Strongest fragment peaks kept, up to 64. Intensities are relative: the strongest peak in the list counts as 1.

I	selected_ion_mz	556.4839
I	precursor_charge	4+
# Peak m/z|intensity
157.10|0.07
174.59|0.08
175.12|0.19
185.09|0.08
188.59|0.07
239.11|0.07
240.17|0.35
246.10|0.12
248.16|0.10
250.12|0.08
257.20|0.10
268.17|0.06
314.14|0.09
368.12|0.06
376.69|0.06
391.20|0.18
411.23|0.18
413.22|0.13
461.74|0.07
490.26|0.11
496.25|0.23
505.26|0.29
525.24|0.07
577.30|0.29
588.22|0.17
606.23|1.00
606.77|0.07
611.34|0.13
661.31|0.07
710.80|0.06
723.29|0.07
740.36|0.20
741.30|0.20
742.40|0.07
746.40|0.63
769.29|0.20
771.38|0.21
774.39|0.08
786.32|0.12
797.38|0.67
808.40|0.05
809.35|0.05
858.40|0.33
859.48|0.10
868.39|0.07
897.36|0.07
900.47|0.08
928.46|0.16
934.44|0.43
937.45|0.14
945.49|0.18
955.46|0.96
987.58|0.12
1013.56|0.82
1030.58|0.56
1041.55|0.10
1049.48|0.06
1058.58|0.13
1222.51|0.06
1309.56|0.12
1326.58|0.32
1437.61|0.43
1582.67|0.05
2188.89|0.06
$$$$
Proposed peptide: HTHDDYQNYDHGYSVSER, 99%
Elemental formula: C94H127N29O35
Error: +0.7 ppm
Share of listed intensity explained: 41%
Measured neutral mass: 2221.906 Da
Residues whose order the peaks leave open: H1-T2, S16-E17
Fragment annotation: b5 at 606.23 | y7 at 797.38 | y8 at 934.44 | y12-17 at 1437.61 | y11 at 1326.58 | y5 at 577.30 | y6 at 740.36 | a6 at 741.30 | b6 at 769.29 | y1 at 175.12 | y3 at 391.20 | b5-18 at 588.22 | y11-17 at 1309.56 | b4^2+ at 246.10 | y4 at 490.26 | y10^2+ at 606.77 | b3^2+ at 188.59 | b7 at 897.36 | b2 at 239.11 | y9^2+ at 525.24 | internal-HDD at 368.12 | y9 at 1049.48 | y13^2+ at 809.35

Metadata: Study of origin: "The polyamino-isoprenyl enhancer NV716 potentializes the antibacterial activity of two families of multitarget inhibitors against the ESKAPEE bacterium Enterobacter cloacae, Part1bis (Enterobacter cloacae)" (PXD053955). The sample analysed here came from Enterobacter cloacae. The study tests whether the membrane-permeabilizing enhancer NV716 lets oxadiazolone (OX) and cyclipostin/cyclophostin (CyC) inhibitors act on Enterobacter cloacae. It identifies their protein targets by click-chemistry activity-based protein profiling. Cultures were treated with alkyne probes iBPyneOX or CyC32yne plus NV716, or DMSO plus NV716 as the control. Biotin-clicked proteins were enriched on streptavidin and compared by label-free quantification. Experimental condition: strain: ATCC 23355; material: cell lysate; extract: streptavidin enrichment of click-labelled proteins. Protein cleavage by trypsin. The measurements were made on Q Exactive Plus. Processing: isotope clusters collapsed and converted to charge 1; other peaks left as measured.